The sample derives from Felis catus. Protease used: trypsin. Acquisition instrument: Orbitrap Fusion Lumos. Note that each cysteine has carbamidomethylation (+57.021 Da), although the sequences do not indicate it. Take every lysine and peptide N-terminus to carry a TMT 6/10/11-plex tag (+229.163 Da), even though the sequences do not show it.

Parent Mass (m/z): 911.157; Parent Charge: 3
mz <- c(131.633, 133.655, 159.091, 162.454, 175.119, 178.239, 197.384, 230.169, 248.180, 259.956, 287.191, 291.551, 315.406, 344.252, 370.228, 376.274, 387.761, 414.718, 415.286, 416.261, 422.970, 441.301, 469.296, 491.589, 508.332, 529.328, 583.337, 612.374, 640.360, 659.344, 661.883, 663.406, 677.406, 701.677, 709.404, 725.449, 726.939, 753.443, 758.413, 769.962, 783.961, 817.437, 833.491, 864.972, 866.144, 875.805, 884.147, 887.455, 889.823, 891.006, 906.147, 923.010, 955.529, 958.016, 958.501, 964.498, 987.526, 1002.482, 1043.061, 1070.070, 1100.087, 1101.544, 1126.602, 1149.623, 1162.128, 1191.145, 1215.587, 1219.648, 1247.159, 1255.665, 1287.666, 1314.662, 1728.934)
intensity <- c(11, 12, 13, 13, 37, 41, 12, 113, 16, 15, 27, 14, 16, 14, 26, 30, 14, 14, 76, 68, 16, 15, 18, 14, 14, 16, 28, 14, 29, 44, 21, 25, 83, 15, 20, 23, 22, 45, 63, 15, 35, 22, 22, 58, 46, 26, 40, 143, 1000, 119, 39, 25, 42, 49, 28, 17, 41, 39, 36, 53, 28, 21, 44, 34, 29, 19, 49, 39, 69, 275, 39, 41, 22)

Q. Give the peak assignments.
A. 175.119 y1, 416.261 y4, 659.344 y7, 758.413 y8, 887.455 y9, 1002.482 y10, 1101.544 y11, 1215.587 y12, 1314.662 y13, 1728.934 y15, 864.972 y15 2+, 958.016 y16 2+, 1043.061 y18 2+, 1100.087 y19 2+, 1149.623 y20 2+, 287.191 b1, 817.437 b6, 709.404 b9 2+, 923.010 b13 2+, 987.526 b14 2+, 370.228 b2-CH4SO, 469.296 b3-CH4SO, 583.337 b4-CH4SO, 640.360 b5-CH4SO, 753.443 b6-CH4SO, 889.823 prec-CH4SO 3+, 159.091 immonium W, 230.169 tag ion

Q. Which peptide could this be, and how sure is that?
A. GM[Oxidation]VNGLWGKVNVDEVGGEALGR (99%)

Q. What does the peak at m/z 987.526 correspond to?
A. The peak at m/z 987.526 belongs to b14 2+, i.e. the first 14 residues (GMVNGLWGKVNVDE), charge 2+.

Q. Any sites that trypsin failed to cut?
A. Number missed: 1, directly after K9.

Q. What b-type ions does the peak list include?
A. b1, b6, b9, b13 and b14.

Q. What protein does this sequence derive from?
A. Globin A1 (GLNA1, M3WVZ4), residues 10 to 31.